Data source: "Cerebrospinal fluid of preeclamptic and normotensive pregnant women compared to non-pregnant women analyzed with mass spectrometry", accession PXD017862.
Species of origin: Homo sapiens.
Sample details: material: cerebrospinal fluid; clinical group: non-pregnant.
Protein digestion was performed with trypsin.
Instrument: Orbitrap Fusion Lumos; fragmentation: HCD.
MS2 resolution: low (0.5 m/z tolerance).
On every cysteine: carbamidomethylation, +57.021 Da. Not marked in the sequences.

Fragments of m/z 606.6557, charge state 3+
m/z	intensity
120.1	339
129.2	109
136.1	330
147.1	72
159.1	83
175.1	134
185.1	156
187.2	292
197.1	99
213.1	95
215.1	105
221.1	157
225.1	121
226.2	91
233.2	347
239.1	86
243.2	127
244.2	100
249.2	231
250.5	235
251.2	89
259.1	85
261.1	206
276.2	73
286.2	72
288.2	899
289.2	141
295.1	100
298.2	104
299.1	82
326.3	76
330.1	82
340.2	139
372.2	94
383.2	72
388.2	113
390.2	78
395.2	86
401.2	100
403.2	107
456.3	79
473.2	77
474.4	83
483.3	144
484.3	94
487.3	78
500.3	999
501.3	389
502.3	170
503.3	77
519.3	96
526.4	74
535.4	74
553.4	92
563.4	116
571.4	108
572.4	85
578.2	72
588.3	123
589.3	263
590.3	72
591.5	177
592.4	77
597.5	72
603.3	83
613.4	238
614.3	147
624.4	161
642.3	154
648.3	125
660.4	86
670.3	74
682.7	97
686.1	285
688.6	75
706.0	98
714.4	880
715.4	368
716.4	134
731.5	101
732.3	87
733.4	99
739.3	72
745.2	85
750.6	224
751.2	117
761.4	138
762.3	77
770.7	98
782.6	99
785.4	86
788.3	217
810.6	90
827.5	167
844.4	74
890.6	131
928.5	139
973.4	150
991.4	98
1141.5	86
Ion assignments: y1 +R = 175.1 | y2 +L = 288.2 | y3 +D = 403.2 | y4 +P = 500.3 | y5 +I = 613.4 | y6 +T = 714.4 | y7 +I = 827.5 | y8 +T = 928.5 | b2 +FL = 261.1 | b3 +E = 390.2 | b4 +Q(+0.98) = 519.3 | b5 +E = 648.3 | b6 +L = 761.4 | b8 +ET = 991.4 | b10^2 +IT = 603.3 | b2-H2O = 243.2 | b3-H2O = 372.2 | b8-H2O = 973.4 | b8-H2O^2 = 487.3 | a2 = 233.2 | a6 = 733.4 | Imm-F = 120.1 | y4 M+1 = 501.3 | y6 M+1 = 715.4 | b6 M+1 = 762.3
Likeliest peptide: FLEQ(+0.98)ELETITIPDLR
Assignment confidence: 99%
Chemical formula: C82H132N18O28; Mass error: -0.3 ppm; Intensity explained: 42%; Backbone bonds with an ion: 13 of 14; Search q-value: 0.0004; Source protein: Phospholipid transfer protein (PLTP, P55058); Protein positions: 41-55; Protein's organism: Homo sapiens; Precursor neutral mass: 1816.945 Da; Residues the ladder does not order: F1-L2